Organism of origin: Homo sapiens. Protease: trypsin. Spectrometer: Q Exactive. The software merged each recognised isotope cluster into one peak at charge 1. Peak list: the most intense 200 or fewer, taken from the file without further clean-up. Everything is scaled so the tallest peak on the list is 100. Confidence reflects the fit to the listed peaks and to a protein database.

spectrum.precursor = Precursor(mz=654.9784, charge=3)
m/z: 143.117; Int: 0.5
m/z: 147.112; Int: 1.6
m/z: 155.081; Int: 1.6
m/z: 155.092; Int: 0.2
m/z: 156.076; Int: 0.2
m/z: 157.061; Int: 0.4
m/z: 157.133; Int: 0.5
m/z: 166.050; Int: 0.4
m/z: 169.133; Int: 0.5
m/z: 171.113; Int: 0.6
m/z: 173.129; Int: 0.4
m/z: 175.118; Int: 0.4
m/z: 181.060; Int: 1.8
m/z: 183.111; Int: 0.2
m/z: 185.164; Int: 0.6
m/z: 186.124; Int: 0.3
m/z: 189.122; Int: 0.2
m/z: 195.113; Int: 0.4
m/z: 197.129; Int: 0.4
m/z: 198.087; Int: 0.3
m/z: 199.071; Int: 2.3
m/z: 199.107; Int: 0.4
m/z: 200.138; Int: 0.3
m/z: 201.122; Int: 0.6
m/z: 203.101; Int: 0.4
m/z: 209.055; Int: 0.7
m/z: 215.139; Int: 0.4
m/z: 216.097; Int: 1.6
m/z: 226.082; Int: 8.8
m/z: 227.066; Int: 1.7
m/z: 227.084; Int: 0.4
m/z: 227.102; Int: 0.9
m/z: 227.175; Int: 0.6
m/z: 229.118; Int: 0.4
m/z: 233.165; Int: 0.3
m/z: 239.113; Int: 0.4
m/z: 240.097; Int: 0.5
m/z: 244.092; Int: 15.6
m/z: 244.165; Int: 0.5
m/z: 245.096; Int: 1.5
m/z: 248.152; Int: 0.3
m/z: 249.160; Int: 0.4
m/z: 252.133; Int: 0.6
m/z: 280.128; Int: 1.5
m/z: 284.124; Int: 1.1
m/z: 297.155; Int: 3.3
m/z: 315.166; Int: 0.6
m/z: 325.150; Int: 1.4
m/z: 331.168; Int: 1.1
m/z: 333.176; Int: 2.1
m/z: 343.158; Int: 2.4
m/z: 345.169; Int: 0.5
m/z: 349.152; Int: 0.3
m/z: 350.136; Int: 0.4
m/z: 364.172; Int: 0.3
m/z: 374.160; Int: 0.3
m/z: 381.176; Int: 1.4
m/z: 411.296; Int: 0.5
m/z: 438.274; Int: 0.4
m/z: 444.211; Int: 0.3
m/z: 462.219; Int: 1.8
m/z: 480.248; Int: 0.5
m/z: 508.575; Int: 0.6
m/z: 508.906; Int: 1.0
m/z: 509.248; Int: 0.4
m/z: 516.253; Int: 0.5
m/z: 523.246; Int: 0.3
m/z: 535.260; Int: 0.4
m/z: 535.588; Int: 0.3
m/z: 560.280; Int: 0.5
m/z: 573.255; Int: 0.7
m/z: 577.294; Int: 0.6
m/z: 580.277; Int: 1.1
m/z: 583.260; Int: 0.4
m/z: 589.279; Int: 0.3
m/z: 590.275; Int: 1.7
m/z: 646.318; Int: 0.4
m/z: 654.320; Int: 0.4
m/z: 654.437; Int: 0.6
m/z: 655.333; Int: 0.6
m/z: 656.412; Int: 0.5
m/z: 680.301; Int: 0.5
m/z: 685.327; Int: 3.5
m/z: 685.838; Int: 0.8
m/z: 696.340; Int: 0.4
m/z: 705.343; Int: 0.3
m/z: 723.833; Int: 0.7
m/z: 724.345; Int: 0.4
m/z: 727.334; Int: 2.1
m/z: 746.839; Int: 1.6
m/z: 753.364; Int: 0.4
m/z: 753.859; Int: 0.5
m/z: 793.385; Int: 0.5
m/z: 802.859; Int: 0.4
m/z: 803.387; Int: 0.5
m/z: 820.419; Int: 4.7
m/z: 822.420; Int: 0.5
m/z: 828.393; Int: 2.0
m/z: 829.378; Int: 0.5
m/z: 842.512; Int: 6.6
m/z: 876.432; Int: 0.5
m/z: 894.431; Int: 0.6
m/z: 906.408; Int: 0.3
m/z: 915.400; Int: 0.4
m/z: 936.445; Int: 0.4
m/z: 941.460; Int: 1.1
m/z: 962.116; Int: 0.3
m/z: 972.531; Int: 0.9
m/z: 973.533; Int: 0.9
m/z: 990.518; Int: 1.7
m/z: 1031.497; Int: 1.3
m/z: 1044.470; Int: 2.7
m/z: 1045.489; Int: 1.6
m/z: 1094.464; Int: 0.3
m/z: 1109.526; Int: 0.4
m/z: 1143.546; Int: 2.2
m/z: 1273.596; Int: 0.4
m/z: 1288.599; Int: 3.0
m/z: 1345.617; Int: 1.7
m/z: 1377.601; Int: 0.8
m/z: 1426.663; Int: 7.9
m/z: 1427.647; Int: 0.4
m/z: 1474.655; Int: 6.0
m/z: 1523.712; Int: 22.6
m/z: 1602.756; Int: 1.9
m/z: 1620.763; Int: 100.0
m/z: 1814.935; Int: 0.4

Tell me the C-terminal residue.
K (lysine).

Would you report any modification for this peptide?
No, nothing to report.

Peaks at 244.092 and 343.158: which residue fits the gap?
Measured gap 99.066 versus residue mass 99.068: a match to valine (V).

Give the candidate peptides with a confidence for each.
1. ENVPPGPEVCITHQEGEK, probability 99%

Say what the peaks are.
[(147.112, "y1"), (155.081, "internal-PG"), (169.133, "internal-VP-CO"), (195.113, "internal-PP"), (197.129, "internal-VP"), (199.107, "internal-PE-CO"), (201.122, "internal-EV-CO"), (215.139, "internal-IT"), (216.097, "a2"), (226.082, "b2-H2O"), (227.066, "b2-NH3"), (227.084, "b2-H2O iso1"), (227.102, "internal-PE"), (229.118, "internal-EV"), (239.113, "internal-TH"), (244.092, "b2"), (245.096, "b2 iso1"), (252.133, "internal-PPG"), (284.124, "internal-GPE"), (315.166, "a3"), (325.150, "b3-H2O"), (333.176, "y3"), (343.158, "b3"), (364.172, "y6^2+"), (381.176, "internal-PGPE"), (444.211, "y4-H2O"), (462.219, "y4"), (573.255, "y5-NH3"), (577.294, "internal-PPGPEV"), (590.275, "y5"), (685.327, "y12^2+"), (727.334, "y6"), (753.364, "y14-H2O^2+"), (753.859, "y14-H2O^2+ iso1"), (828.393, "y7"), (941.460, "y8"), (1044.470, "y9"), (1143.546, "y10"), (1426.663, "y13"), (1523.712, "y14"), (1602.756, "y15-H2O"), (1620.763, "y15")]